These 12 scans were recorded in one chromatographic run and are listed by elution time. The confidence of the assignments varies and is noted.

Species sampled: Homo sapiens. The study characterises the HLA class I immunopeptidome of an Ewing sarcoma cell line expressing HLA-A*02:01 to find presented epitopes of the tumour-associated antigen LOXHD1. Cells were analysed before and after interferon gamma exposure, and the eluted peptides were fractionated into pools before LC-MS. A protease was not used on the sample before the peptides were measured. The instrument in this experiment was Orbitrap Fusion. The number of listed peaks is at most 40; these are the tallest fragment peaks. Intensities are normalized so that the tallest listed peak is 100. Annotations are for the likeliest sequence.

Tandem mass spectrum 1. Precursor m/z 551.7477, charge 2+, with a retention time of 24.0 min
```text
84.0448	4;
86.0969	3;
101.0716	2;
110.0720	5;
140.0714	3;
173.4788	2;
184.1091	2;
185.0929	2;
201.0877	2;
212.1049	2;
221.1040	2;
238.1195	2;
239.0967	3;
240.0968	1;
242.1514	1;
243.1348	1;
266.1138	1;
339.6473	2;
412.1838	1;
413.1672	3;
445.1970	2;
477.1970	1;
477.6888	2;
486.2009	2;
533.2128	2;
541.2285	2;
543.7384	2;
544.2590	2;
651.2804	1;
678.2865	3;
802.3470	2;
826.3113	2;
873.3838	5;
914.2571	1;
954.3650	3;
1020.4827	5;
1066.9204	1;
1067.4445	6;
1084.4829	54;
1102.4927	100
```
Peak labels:
* 544.26 = y4
* 802.35 = y6
* 873.38 = y7
* 486.20 = b8 2+
* 242.15 = y2-H2O
* 243.13 = y2-NH3
* 212.10 = b2-H2O
* 412.18 = b4-H2O
* 413.17 = b4-NH3
* 541.23 = b5-H2O
* 678.29 = b6-H2O
* 339.65 = b6-H2O 2+
* 826.31 = b7-NH3
* 954.37 = b8-NH3
* 477.20 = b8-H2O 2+
* 477.69 = b8-NH3 2+
* 101.07 = a1
* 84.04 = imm E-H2O
* 86.10 = imm L/I
* 110.07 = imm H
Peptide candidates:
1) QTAEEHM[Oxidation]QL - 0.95
Formula: C44H71N13O18S; Monoisotopic mass: 1101.4761 Da; Bonds covered: 4 of 8; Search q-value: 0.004

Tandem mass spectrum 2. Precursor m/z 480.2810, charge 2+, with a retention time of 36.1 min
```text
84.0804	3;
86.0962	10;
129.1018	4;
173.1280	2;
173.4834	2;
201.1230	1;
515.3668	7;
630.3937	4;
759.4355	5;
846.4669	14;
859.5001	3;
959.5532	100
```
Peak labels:
* 515.37 = y4
* 630.39 = y5
* 759.44 = y6
* 846.47 = y7
* 201.12 = b2
* 173.13 = a2
* 959.55 = parent
* 84.08 = imm K-NH3
* 86.10 = imm L/I
Peptide candidates:
1) LSEDIRKV - 0.98
Formula: C41H74N12O14; Monoisotopic mass: 958.5447 Da; Bonds covered: 4 of 7; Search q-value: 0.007

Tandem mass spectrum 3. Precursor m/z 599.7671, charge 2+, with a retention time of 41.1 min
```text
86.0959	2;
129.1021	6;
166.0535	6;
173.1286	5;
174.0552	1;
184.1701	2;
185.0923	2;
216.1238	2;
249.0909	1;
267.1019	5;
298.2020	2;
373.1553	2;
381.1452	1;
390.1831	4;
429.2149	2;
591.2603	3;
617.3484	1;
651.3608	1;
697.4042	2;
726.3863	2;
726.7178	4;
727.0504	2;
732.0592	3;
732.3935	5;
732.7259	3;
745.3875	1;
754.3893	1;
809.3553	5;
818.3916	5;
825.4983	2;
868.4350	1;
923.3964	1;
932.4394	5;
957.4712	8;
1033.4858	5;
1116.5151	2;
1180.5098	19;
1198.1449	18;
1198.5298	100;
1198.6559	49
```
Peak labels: no ion series assigned
Peptide candidates: unidentified

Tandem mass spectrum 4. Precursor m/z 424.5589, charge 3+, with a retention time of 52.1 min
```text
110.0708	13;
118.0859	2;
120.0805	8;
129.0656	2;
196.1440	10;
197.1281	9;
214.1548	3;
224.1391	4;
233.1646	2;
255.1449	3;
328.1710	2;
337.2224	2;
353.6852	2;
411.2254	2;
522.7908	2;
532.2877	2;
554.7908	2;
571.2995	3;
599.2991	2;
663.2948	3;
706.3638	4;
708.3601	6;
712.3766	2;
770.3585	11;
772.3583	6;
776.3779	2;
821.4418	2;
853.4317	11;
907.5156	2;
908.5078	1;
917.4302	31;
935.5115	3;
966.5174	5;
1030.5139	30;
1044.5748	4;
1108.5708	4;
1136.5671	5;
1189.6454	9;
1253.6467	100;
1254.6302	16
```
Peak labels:
* 118.09 = y1
* 255.14 = y2
* 328.17 = y5 2+
* 770.36 = y6
* 917.43 = y7
* 1030.51 = y8
* 706.36 = y6-CH4SO
* 853.43 = y7-CH4SO
* 966.52 = y8-CH4SO
* 224.14 = b2-H2O
* 337.22 = b3-H2O
* 1136.57 = b9-H2O
* 214.15 = a2
* 532.29 = internal-LFDR
* 110.07 = imm H
* 120.08 = imm F
Peptide candidates:
1) QLLFDRPM[Oxidation]HV - 0.98
Formula: C57H90N16O15S; Monoisotopic mass: 1270.6492 Da; Bonds covered: 6 of 9; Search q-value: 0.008

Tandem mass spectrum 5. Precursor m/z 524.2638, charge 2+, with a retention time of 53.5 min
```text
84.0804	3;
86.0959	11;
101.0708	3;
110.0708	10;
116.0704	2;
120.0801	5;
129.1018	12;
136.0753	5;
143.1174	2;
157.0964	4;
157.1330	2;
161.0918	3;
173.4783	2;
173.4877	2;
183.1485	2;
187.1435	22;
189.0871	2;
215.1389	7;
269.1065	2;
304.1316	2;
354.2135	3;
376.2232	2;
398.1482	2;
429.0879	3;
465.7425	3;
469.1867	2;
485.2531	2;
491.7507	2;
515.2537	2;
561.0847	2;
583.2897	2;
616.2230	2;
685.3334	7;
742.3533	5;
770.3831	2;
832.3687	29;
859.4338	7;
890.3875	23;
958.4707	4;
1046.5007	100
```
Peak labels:
* 161.09 = y2
* 583.29 = y5
* 859.43 = y7
* 189.09 = b2
* 958.47 = b8
* 515.25 = parent-H2O 2+
* 84.08 = imm K-NH3
* 86.10 = imm L/I
* 120.08 = imm F
* 136.08 = imm Y
Peptide candidates:
1) STYLKM[Oxidation]FAA - 0.70
Probably co-isolated: TLM[Oxidation]AEMHVV (2+, m/z 523.76): b2 215.14, y3 354.21, y4 485.25, y6 685.33, y7 832.37

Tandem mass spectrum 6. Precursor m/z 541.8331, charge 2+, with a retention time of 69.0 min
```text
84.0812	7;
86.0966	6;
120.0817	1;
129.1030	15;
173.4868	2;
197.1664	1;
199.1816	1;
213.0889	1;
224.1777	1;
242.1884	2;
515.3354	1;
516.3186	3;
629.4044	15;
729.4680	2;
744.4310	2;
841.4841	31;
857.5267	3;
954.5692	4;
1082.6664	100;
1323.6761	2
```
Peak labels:
* 516.32 = y4
* 629.40 = y5
* 744.43 = y6
* 841.48 = y7
* 954.57 = y8
* 242.19 = b2
* 224.18 = b2-H2O
* 1082.67 = parent
* 84.08 = imm K-NH3
* 86.10 = imm L/I
Peptide candidates:
1) KLPDIREVL - 0.99
Formula: C49H87N13O14; Monoisotopic mass: 1081.6495 Da; Bonds covered: 5 of 8; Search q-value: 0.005

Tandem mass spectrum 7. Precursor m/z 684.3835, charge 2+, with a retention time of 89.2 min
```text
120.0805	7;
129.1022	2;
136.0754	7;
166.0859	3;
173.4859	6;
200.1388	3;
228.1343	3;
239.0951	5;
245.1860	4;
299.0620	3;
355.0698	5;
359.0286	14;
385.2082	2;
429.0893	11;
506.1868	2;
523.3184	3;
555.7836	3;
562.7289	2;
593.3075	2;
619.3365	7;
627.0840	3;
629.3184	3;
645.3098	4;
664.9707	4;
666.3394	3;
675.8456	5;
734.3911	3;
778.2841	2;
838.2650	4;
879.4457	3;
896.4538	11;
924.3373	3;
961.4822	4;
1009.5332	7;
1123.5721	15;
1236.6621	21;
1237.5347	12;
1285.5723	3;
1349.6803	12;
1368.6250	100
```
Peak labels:
* 245.19 = y2
* 896.45 = b7
* 1009.53 = b8
* 1123.57 = b9
* 1236.66 = b10
* 120.08 = imm F
* 136.08 = imm Y
Peptide candidates:
1) KIFSQEYINLL - 0.85
Formula: C65H102N14O18; Monoisotopic mass: 1366.7497 Da; Bonds covered: 4 of 10; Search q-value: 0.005

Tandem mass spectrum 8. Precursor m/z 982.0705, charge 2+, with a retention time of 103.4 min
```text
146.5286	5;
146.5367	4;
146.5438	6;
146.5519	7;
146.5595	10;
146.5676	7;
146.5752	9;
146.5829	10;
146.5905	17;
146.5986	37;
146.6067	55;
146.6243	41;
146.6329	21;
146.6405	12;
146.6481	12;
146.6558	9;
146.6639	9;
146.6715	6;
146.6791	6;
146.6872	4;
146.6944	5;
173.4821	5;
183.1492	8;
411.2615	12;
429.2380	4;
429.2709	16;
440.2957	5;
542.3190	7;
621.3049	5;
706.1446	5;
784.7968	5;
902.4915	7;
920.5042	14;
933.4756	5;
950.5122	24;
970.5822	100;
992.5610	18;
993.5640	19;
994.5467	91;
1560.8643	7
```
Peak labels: no ion series assigned
Peptide candidates: no peptide assigned

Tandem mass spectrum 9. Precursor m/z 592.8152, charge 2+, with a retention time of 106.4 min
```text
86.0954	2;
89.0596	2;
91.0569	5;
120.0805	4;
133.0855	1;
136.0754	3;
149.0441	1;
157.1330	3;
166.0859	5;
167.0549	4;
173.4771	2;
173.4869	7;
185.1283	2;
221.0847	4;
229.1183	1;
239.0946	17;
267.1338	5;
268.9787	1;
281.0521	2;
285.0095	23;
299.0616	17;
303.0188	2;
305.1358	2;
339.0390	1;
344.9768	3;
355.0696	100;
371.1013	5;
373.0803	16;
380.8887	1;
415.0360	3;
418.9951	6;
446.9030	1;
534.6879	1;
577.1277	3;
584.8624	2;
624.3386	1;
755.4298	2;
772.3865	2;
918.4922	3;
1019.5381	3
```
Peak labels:
* 166.09 = y1
* 267.13 = y2
* 772.39 = y7
* 185.13 = b2
* 755.43 = b8
* 918.49 = b9
* 1019.54 = b10
* 624.34 = b7-H2O
* 157.13 = a2
* 86.10 = imm L/I
* 120.08 = imm F
* 136.08 = imm Y
Peptide candidates:
1) ALLDAGTLYTF - 0.90
Formula: C56H85N11O17; Monoisotopic mass: 1183.6125 Da; Bonds covered: 5 of 10; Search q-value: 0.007

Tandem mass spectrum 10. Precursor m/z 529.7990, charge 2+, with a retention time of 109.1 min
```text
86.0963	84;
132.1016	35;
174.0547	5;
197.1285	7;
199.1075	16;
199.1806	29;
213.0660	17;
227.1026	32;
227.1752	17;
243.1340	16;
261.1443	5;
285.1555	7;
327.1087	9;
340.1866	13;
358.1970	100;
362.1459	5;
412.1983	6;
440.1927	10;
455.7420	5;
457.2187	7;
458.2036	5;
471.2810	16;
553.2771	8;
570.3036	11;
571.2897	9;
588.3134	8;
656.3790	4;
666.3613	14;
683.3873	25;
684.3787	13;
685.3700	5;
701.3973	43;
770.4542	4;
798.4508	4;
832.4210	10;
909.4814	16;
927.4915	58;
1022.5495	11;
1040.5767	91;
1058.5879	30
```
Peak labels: no ion series assigned
Peptide candidates: not identified

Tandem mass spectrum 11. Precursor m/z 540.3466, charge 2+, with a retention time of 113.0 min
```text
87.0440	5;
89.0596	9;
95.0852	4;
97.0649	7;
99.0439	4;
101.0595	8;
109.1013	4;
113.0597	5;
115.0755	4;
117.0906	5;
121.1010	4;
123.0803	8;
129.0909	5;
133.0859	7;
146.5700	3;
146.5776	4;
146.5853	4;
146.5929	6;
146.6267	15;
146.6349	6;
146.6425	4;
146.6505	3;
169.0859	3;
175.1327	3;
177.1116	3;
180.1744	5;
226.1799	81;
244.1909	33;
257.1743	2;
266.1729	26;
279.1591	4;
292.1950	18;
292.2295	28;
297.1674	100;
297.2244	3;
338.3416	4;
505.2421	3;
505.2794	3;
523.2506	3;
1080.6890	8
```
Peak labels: no ion series assigned
Peptide candidates: unknown

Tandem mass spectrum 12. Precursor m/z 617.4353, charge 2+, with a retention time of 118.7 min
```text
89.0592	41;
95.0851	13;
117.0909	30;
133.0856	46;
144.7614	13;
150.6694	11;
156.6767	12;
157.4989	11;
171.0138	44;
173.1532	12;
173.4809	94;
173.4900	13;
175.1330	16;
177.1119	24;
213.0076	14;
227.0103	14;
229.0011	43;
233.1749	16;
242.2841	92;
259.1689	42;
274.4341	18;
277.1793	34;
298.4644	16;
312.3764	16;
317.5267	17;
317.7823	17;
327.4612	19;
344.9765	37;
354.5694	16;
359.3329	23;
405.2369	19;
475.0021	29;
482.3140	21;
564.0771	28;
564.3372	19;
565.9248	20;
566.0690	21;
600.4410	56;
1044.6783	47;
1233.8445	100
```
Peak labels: no ion series assigned
Peptide candidates: unassigned